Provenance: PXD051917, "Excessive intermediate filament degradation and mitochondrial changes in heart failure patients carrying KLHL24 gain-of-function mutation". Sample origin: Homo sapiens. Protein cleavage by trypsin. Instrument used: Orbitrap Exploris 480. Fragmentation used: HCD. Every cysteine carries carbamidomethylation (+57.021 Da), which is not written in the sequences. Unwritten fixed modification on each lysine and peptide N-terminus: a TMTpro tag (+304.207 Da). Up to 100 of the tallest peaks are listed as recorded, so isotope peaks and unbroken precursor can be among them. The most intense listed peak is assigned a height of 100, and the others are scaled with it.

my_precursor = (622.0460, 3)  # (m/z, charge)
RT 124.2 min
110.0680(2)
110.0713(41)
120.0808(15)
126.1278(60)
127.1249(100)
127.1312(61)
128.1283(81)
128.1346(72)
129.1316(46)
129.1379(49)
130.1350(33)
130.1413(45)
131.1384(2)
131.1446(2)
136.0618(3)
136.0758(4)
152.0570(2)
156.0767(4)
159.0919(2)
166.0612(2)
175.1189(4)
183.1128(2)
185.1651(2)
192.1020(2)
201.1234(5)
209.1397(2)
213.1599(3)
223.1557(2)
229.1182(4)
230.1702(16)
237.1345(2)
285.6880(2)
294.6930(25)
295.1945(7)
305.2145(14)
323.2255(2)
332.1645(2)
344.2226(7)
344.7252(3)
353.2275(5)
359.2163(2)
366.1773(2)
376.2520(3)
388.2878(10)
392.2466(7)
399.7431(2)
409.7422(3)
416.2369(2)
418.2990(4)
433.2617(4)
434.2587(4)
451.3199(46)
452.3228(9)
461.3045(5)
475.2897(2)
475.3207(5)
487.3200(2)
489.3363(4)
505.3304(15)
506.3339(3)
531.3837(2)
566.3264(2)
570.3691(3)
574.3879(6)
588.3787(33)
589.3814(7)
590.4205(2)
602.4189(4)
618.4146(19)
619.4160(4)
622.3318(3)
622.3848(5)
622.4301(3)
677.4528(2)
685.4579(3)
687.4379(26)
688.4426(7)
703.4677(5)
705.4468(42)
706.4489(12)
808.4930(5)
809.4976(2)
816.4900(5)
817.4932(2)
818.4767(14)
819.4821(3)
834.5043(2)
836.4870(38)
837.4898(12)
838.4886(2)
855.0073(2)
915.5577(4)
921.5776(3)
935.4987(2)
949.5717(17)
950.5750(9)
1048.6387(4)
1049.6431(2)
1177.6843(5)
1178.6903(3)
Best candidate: SLLSMLVEVHK
P(correct): 0.99
Alternatives: none close
Modified residues: only the fixed ones | Chemical formula: C72[13C]14H148N16[15N]4O22S | Intensity explained: 83% | Backbone bonds with an ion: 10 of 10 | From protein: Carboxypeptidase D (CPD, O75976) | Protein positions: 1203-1213 | Precursor neutral mass: 1863.116 Da | Stretches of unproven order: none
Interpreted peaks: 451.3199 -> y1 | 588.3787 -> y2 | 294.6930 -> y2 2+ | 816.4900 -> y4 | 915.5577 -> y5 | 392.2466 -> b1 | 505.3304 -> b2 | 618.4146 -> b3 | 705.4468 -> b4 | 836.4870 -> b5 | 949.5717 -> b6 | 1048.6387 -> b7 | 1177.6843 -> b8 | 570.3691 -> y2-H2O | 399.7431 -> y4-H2O 2+ | 487.3200 -> b2-H2O | 818.4767 -> b5-H2O | 590.4205 -> a3 | 677.4528 -> a4 | 808.4930 -> a5 | 921.5776 -> a6 | 183.1128 -> internal LS-H2O | 185.1651 -> internal LV-CO | 201.1234 -> internal LS | 209.1397 -> internal VH-CO | 213.1599 -> internal LV | 229.1182 -> internal VE | 237.1345 -> internal VH | 332.1645 -> internal LSM | 366.1773 -> internal EVH | 110.0713 -> immonium H | 305.2145 -> whole tag | 126.1278 -> tag reporter | 127.1249 -> tag reporter | 127.1312 -> tag reporter | 128.1283 -> tag reporter | 128.1346 -> tag reporter | 129.1316 -> tag reporter | 129.1379 -> tag reporter | 130.1350 -> tag reporter | 130.1413 -> tag reporter | 131.1384 -> tag reporter | 131.1446 -> tag reporter | 295.1945 -> y2 2+ M+1 | 452.3228 -> y1 M+1 | 506.3339 -> b2 M+1 | 589.3814 -> y2 M+1 | 619.4160 -> b3 M+1 | 706.4489 -> b4 M+1 | 809.4976 -> a5 M+1 | 817.4932 -> y4 M+1 | 819.4821 -> b5-H2O M+1 | 837.4898 -> b5 M+1 | 838.4886 -> b5 M+2 | 950.5750 -> b6 M+1 | 1049.6431 -> b7 M+1 | 1178.6903 -> b8 M+1